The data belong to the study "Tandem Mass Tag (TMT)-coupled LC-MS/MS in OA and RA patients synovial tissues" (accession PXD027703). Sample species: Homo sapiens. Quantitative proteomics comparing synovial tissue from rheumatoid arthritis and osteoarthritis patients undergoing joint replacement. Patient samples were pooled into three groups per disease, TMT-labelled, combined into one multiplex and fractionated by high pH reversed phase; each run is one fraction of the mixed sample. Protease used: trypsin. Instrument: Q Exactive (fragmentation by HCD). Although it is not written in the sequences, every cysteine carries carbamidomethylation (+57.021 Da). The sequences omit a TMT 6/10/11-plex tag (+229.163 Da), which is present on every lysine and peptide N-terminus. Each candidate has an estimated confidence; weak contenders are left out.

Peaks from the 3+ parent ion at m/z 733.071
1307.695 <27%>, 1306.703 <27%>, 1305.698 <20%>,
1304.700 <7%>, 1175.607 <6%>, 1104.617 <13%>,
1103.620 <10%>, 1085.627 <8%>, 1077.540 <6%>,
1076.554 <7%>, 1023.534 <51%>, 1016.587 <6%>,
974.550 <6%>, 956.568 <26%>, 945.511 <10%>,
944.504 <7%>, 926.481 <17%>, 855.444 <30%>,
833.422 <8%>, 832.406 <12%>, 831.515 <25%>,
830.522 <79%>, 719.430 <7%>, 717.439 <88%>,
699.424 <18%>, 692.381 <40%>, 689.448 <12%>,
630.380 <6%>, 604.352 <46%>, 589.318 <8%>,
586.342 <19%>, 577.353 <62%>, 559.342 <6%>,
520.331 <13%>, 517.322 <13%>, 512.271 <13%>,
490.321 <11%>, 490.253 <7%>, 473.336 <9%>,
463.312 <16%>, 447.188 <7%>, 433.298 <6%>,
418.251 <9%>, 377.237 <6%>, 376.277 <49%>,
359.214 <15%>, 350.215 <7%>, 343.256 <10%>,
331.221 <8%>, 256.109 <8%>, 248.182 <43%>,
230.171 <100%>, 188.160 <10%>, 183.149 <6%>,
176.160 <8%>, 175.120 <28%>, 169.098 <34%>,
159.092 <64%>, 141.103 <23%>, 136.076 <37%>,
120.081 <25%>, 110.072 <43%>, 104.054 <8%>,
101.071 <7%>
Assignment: STVSLIWSAPAYDGGSK (99%)
Modified residues: only the fixed ones; Calculated monoisotopic mass: 2196.1832 Da; Explained intensity: 63%; Taxon: Homo sapiens; Precursor neutral mass: 2196.191 Da; Residues whose order the peaks leave open: S1-T2, W7-A9
Annotation: {"136.076": "Y immonium", "141.103": "internal-AP-CO", "159.092": "W immonium", "169.098": "internal-AP", "230.171": "intact tag", "376.277": "y1", "418.251": "b2", "447.188": "internal-PAYD", "463.312": "y2", "512.271": "y8^2", "517.322": "b3", "520.331": "y3", "559.342": "y4-H2O", "577.353": "y4", "586.342": "b4-H2O", "604.352": "b4", "692.381": "y5", "699.424": "b5-H2O", "717.439": "b5", "830.522": "b6", "855.444": "y6", "926.481": "y7", "1023.534": "y8", "1076.554": "y9-H2O", "1077.540": "y9-NH3", "1085.627": "b8-H2O"}